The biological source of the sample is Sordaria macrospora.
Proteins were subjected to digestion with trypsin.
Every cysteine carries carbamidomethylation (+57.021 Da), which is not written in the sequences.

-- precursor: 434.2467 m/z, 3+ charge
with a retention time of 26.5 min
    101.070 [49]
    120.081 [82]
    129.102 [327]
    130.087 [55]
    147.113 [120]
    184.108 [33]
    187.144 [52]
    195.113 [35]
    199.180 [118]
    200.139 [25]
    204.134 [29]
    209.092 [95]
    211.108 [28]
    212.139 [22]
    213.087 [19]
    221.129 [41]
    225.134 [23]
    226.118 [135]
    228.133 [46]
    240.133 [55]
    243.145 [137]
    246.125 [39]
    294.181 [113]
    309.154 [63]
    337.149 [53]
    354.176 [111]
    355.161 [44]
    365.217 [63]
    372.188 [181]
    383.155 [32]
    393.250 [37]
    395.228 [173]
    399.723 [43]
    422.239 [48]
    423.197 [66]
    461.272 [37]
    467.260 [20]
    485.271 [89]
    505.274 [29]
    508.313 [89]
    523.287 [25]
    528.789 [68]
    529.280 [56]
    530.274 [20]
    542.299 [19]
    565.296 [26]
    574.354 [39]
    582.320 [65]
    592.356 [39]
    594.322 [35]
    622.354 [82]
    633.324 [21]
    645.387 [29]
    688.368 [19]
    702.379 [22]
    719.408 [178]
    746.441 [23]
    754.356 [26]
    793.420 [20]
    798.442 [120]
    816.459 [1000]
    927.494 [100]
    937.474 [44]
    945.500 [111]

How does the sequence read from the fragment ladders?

With a charge of 3+, the precursor at m/z 434.2467 amounts to 1299.718 Da as a neutral molecule.

The y ions, taken from the C-terminus, build up from water plus a proton (19.018):
y1 147.113: +128.095 = K
y2 294.181: +147.068 = F
y3 395.228: +101.047 = T
y4 508.313: +113.085 = L/I
y5 622.354: +114.041 = N
y6 719.408: +97.054 = P
y7 816.459: +97.051 = P
y8 945.500: +129.041 = E
The whole peptide (MH+) lies 355.23 above the last y ion, matching residues left unassigned

The b series is read from the N-terminus and starts from a proton (1.007):
b2 228.133: +227.126 = tentatively A + R, or L/I + N, or Q + V, order unknown
b4 485.271: +257.138 = tentatively E + K, or R + T, order unknown
b5 582.320: +97.049 = P
b7 793.420: +211.100 = tentatively N + P, order unknown

Between the cleavages of b 228.133 and y 945.500, by the precursor mass: 128.10 = K

The steps fix [227.126 Da]KEPPNLTFK, where a mass stands for residues that they leave open. Read L as L or I.

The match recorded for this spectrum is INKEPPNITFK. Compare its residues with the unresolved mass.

IN weighs 227.127, for the gap of 227.126.
Peptide mass: 1299.719 Da (calculated).

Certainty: 0.99
Peak assignments: 120.081 immonium F; 129.102 y1-18; 130.087 y1-17; 147.113 y1; 195.113 int PP; 200.139 a2; 211.108 b2-17; 228.133 b2; 243.145 int NK; 294.181 y2; 309.154 int PPN; 354.176 int NKE-18; 372.188 int NKE; 395.228 y3; 422.239 int PPNI; 467.260 b4-18; 485.271 b4; 508.313 y4; 523.287 int PPNIT; 528.789 y9-17^2; 565.296 b5-17; 582.320 b5; 594.322 y10^2; 622.354 y5; 702.379 y6-17; 719.408 y6; 793.420 b7; 798.442 y7-18; 816.459 y7; 927.494 y8-18; 945.500 y8